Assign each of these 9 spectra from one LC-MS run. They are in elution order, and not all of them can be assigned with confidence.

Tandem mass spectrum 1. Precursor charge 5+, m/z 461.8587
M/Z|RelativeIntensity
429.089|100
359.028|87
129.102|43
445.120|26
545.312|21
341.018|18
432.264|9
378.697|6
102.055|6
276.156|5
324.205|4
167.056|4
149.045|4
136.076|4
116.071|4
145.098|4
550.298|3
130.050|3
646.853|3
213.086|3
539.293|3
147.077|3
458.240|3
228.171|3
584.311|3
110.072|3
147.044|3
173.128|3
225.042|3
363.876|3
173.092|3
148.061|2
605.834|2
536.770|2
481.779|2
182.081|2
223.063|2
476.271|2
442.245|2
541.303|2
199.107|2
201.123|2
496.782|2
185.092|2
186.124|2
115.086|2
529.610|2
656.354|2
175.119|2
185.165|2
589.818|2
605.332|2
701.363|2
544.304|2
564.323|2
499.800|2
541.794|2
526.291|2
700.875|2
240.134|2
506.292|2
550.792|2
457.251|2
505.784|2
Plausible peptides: {"VKKEGGKATVETDTGKTVTVKE": "fairly high"}
Monoisotopic mass: 2304.2537 Da
Mass error: +1.5 ppm
Matched peaks: imm E 102.06; y1-H2O 130.05; y1 148.06; b2 228.17; y2 276.16; y4 476.27; y9++ 481.78; b10++ 499.80; y10++ 539.29; b11++ 564.32; y11++ 589.82

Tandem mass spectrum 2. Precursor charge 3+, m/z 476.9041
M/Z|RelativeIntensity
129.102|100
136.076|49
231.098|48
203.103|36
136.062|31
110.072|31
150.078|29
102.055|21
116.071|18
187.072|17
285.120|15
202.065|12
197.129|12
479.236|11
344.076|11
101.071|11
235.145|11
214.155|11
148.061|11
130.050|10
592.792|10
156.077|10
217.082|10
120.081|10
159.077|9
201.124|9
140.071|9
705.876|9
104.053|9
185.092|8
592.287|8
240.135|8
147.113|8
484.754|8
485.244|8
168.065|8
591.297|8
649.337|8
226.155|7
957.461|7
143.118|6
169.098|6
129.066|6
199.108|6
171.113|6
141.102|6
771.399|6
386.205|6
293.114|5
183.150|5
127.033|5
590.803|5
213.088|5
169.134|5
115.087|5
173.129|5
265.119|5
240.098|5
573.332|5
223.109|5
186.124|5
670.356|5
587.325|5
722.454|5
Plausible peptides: {"TEQIGETGKSIHE": "high"}
Monoisotopic mass: 1427.6892 Da
Mass error: +0.9 ppm
Matched peaks: imm Q 101.07; imm E 102.06; imm H 110.07; y1-H2O 130.05; y1 148.06; a2 203.10; b2-H2O 213.09; b2 231.10; y2 285.12; y7++ 386.21; y9++ 479.24; y11-H2O++ 590.80; y11-NH3++ 591.30; y6 670.36; y7 771.40; y9 957.46

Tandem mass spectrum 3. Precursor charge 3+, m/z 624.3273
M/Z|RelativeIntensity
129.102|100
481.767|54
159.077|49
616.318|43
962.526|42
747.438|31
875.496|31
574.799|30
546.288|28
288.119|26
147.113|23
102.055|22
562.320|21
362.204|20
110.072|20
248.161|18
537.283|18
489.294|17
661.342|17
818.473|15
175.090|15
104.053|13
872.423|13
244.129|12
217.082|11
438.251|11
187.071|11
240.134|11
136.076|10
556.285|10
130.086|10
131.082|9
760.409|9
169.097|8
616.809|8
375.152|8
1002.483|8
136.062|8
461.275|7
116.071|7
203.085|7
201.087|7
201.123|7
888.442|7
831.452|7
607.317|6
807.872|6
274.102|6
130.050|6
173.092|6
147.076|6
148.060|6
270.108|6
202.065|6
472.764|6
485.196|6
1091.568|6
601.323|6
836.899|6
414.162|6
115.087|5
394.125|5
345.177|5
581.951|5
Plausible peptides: {"KEVKEEPAEAVGDWRK": "fairly high"}
Monoisotopic mass: 1869.9585 Da
Mass error: +0.9 ppm
Matched peaks: imm E 102.06; y1-H2O 129.10; y1-NH3 130.09; y1 147.11; b2-H2O 240.13; y3 489.29; b10++ 556.29; y5 661.34; y6 760.41; y7 831.45

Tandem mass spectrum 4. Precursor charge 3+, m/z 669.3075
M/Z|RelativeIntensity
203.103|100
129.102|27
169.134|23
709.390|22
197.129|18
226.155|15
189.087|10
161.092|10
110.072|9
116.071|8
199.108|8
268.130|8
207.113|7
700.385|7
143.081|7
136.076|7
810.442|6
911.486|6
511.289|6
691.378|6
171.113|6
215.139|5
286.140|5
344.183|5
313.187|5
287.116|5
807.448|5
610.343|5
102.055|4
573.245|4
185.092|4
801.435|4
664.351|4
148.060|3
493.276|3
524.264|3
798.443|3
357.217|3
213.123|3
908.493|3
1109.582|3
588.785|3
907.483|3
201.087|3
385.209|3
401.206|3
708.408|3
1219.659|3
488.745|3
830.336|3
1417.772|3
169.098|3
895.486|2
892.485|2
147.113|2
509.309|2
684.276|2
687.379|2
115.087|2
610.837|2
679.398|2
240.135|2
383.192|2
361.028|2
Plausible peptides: {"AYKRQAEEAEEQANTHM": "fairly high"}
Monoisotopic mass: 2004.8960 Da
Mass error: +2.3 ppm
Matched peaks: imm E 102.06; imm H 110.07; imm Y 136.08; a2 207.11; y2 287.12; b8++ 488.75; b9++ 524.26; y5 573.25; b10++ 588.79; y6-NH3 684.28; b6-H2O 700.39

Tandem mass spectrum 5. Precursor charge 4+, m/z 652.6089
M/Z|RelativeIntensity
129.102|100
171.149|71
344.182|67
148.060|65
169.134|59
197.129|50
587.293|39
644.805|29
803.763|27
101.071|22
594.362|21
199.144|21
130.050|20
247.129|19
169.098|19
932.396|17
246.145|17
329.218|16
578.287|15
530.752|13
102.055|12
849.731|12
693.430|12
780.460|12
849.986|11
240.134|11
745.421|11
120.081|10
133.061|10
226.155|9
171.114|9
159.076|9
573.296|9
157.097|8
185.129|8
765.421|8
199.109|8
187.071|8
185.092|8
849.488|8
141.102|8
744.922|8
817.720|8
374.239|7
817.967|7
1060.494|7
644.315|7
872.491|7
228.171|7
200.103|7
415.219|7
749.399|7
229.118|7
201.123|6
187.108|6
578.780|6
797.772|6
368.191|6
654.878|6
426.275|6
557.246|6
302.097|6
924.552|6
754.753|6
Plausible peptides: {"VVDADEMYLKGKLVKKEGGKATVE": "low"}
Matched peaks: imm E 102.06; y1-H2O 130.05; y1 148.06; a2 171.15; b2 199.14; y2-H2O 229.12; y2 247.13; int. DAD 302.10; y21+++ 765.42; y22+++ 803.76; y17++ 924.55

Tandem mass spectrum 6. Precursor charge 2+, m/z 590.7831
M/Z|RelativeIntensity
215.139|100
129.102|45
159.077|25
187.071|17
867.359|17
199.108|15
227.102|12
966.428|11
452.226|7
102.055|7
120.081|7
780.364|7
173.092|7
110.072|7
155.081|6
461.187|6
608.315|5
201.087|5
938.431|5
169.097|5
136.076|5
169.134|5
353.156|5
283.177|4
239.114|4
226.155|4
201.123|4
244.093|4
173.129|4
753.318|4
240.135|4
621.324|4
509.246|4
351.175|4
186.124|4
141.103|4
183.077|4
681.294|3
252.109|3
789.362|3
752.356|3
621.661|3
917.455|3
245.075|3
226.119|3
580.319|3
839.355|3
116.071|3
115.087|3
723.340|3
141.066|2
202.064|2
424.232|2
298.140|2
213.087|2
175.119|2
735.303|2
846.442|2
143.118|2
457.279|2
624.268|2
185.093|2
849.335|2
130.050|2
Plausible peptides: {"DAGDGVTHNVPV": "fairly high"}
Monoisotopic mass: 1179.5520 Da
Mass error: -0.3 ppm
Matched peaks: imm H 110.07; a2 159.08; int. VT-CO 173.13; b2 187.07; int. VT 201.12; y2 215.14; int. TH 239.11; b3 244.09; int. HN 252.11; int. THN 353.16; int. VTHN 452.23; b8-H2O 735.30; b8 753.32; b9 867.36; a10 938.43; b10 966.43

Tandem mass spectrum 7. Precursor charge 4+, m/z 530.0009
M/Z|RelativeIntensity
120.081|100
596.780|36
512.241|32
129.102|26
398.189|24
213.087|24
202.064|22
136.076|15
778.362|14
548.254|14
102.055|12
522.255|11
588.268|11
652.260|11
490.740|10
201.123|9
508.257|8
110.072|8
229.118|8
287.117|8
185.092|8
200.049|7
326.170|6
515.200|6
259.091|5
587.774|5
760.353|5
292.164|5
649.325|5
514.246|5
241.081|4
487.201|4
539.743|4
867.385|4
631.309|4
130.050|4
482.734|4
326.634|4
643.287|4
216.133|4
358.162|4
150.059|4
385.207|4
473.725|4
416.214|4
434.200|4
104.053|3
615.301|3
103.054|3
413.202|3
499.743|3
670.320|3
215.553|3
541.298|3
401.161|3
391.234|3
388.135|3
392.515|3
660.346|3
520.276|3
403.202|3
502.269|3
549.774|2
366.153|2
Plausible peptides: {"YKVEEEFPDLSKHNNHM": "high"}
Monoisotopic mass: 2115.9684 Da
Mass error: +2.9 ppm
Matched peaks: imm E 102.06; imm M 104.05; imm H 110.07; imm F 120.08; imm Y 136.08; y1 150.06; int. PD-CO 185.09; int. LS 201.12; int. PD 213.09; int. SK 216.13; int. VE 229.12; int. EE-H2O 241.08; int. EE 259.09; y2 287.12; b2 292.16; int. PDL 326.17; y5++ 326.63; int. VEE 358.16; int. HNN 366.15; int. EEE 388.14; b3 391.23; y10+++ 398.19; y3 401.16; int. PDLS 413.20; y7++ 434.20; int. VEEE 487.20; y8++ 490.74; b4-H2O 502.27; y4 515.20; b4 520.28; y9-NH3++ 539.74; int. PDLSK 541.30; y9++ 548.25; y10-H2O++ 587.77; y10-NH3++ 588.27; y10++ 596.78; b5-H2O 631.31; b5 649.33; y5 652.26; y11++ 670.32; b6-H2O 760.35; b6 778.36; y7 867.39

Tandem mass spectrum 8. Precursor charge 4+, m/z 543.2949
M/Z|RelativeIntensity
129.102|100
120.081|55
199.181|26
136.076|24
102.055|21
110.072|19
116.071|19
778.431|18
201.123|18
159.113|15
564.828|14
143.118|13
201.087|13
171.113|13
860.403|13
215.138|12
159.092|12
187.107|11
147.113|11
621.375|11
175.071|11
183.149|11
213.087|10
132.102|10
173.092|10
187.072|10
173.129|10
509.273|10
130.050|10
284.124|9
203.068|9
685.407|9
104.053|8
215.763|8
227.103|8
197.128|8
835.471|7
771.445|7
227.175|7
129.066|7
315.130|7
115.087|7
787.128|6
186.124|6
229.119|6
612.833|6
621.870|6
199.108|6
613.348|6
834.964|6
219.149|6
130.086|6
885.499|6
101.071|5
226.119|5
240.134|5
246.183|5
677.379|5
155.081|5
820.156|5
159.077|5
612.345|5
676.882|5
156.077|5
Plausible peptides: {"DSVAELGEQIDNLQRVKQK": "fairly high"}
Monoisotopic mass: 2169.1390 Da
Mass error: +5.3 ppm
Matched peaks: imm Q 101.07; imm E 102.06; y1-H2O 129.10; y1-NH3 130.09; y1 147.11; a2 175.07; b2 203.07; b3-H2O 284.12; y9++ 564.83; y10++ 621.38; y11-NH3++ 676.88; y11-NH3++ iso1 677.38; y11++ 685.41; y13++ 778.43; y14++ 834.96; y14++ iso1 835.47

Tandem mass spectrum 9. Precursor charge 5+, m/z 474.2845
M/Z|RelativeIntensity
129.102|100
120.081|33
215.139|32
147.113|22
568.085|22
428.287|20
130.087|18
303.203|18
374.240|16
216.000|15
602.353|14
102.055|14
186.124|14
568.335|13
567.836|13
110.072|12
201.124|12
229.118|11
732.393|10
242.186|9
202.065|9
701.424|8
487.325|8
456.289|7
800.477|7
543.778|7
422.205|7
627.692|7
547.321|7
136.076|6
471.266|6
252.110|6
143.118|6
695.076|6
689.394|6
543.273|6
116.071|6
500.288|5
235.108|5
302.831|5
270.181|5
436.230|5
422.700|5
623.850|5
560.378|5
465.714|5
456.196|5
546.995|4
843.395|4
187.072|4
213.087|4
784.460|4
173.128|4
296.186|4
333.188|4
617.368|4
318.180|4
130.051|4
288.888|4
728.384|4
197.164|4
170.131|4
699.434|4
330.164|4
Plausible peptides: {"VGKADKEIEDLKIKVVDLAGVK": "high"}
Monoisotopic mass: 2366.3785 Da
Mass error: +3.2 ppm
Matched peaks: imm E 102.06; a2 129.10; y1-NH3 130.09; y1 147.11; int. GK 186.12; int. AD 187.07; int. DL-CO 201.12; int. DL 229.12; int. LK 242.19; y3 303.20; y4 374.24; y12+++ 428.29; y9-NH3++ 456.29; y5 487.33; b10++ 543.27; b10++ iso1 543.78; y6 602.35; b17+++ 627.69; y19+++ 695.08; y13++ 699.43; y7 701.42; b7 728.38; b14++ 784.46; y8 800.48

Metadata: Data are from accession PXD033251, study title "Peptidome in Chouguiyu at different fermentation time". This one is from Siniperca chuatsi. The study profiles the peptidome of Chouguiyu, a traditional fermented mandarin fish, after 0, 4 and 8 days of fermentation, with three samples per time point. It aims to identify ACE inhibitory peptides, their precursor proteins, and the microbes whose proteases may form them. Experimental condition: material: fermented fish (Chouguiyu); treatment: spontaneous fermentation; time: 8 days fermentation; extract: peptide extract (0.01 M HCl, ethanol deproteinised). Sample preparation did not include digestion with a protease. MS instrument: Q Exactive HF | fragmentation: HCD.